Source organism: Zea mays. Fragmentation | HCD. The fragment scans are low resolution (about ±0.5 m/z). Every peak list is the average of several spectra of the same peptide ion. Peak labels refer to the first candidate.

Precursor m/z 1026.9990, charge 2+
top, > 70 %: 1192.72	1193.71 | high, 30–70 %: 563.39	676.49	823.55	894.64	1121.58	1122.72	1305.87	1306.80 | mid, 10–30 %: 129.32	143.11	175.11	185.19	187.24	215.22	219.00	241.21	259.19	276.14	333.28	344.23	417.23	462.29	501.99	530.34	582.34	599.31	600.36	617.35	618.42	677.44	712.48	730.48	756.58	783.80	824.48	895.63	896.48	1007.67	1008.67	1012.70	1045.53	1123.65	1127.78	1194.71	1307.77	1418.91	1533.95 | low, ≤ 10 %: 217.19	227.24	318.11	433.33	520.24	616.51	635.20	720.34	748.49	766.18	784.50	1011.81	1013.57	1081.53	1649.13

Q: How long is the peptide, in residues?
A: Residues: 19.

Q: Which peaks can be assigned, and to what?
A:
- y1, 175.11
- y3, 333.28
- y4, 462.29
- y5, 563.39
- y6, 676.49
- y7, 823.55
- y8, 894.64
- y9, 1007.67
- y10, 1121.58
- y11, 1192.72
- y12, 1305.87
- y13, 1418.91
- y14, 1533.95
- b3, 276.14
- b5, 520.24
- b6, 635.20
- b7, 748.49
- y2-NH3, 215.22
- b3-NH3, 259.19
- b6-H2O, 617.35
- b7-H2O, 730.48
- a7, 720.34
- y6 M+1, 677.44
- y7 M+1, 824.48
- y8 M+1, 895.63
- y9 M+1, 1008.67
- y10 M+1, 1122.72
- y11 M+1, 1193.71

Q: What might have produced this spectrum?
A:
- SMGEDDLLANLAFLTETGR, probability 99%